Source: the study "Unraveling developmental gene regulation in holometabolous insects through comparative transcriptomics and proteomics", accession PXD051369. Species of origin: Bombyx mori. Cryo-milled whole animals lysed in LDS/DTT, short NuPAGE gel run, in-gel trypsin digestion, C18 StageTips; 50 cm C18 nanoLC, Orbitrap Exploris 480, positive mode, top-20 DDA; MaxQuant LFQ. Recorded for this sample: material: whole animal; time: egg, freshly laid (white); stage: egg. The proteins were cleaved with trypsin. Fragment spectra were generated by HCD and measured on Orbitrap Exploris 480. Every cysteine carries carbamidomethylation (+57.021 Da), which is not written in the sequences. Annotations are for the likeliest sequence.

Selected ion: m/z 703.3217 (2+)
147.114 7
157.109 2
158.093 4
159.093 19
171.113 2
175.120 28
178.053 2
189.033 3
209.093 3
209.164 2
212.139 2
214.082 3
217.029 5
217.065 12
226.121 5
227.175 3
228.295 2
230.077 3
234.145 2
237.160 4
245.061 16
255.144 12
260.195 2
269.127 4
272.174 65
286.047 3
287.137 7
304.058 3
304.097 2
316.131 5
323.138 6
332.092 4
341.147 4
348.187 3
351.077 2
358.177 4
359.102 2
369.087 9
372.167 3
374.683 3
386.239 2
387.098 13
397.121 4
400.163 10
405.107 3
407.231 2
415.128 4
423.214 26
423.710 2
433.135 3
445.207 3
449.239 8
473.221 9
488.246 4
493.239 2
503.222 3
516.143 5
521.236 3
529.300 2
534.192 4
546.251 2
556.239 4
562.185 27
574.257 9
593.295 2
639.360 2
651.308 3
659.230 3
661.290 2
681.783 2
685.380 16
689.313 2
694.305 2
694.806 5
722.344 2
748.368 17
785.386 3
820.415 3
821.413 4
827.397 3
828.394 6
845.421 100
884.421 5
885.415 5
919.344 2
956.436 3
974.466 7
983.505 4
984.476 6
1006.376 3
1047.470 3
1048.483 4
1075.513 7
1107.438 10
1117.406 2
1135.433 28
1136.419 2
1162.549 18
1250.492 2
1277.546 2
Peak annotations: 147.11 y1; 984.48 y8-CH4SO; 694.81 precursor-NH3(2+); 885.42 y7; 1048.48 y8; 358.18 b3; 341.15 b3-NH3; 521.24 b4; 230.08 b2; 503.22 b4-H2O; 260.20 y2; 593.30 y5; 407.23 y3; 529.30 y5-CH4SO; 694.31 precursor-H2O(2+); 722.34 y6; 493.24 a4
Peptide call: DNKYYEAN[Deamidated]M[Oxidation]IK
Confidence: likely, 80%
Observed mass: 1404.629 Da